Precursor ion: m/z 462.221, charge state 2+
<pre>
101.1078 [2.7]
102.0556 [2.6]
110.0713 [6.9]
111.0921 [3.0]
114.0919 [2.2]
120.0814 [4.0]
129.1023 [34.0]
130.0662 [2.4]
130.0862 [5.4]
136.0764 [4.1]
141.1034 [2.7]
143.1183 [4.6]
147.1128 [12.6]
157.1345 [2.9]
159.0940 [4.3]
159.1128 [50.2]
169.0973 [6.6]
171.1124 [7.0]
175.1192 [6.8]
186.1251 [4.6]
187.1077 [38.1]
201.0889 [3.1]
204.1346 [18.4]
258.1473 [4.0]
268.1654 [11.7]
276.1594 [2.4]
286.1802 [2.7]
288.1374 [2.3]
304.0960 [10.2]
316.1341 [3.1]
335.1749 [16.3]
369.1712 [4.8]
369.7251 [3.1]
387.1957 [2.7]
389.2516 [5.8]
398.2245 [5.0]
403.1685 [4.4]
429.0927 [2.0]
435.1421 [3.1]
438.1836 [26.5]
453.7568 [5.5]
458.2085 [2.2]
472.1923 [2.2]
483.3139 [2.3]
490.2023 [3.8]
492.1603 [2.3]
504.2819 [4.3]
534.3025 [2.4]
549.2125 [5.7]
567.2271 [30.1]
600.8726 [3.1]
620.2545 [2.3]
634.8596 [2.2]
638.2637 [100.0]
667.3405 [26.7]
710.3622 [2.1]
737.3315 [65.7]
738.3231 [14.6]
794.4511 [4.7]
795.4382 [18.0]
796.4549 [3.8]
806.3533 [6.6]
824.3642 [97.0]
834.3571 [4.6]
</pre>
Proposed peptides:
1. VSVAECMGK | 0.99
Modified residues: none
Calculated monoisotopic mass: 922.4252 Da
Protein's organism: Akkermansia muciniphila
Observed mass: 922.427 Da
Interpreted peaks: 147.1128 = y1, 204.1346 = y2, 335.1749 = y3, 438.1836 = y4, 567.2271 = y5, 638.2637 = y6, 737.3315 = y7, 369.1712 = y7(2+), 824.3642 = y8, 187.1077 = b2, 129.1023 = y1-H2O, 130.0862 = y1-NH3, 186.1251 = y2-H2O, 549.2125 = y5-H2O, 620.2545 = y6-H2O, 806.3533 = y8-H2O, 169.0973 = b2-H2O, 268.1654 = b3-H2O, 159.1128 = a2, 143.1183 = int VA-CO, 171.1124 = int VA, 201.0889 = int AE, 258.1473 = int SVA, 304.0960 = int AEC, 101.1078 = imm K, 102.0556 = imm E

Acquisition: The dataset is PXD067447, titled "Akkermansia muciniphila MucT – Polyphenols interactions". Sample origin: Akkermansia muciniphila ATCC BAA-835. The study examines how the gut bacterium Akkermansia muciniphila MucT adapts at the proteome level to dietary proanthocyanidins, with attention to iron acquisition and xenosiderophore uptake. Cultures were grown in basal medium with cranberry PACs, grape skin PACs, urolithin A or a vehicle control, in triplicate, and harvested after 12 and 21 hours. The sample: strain: MucT (ATCC BAA-835); material: cells; medium: basal medium; treatment: vehicle control; time: 21 h. The digestion used trypsin. The measurements used Orbitrap Exploris 480 as the mass spectrometer and HCD for fragmentation.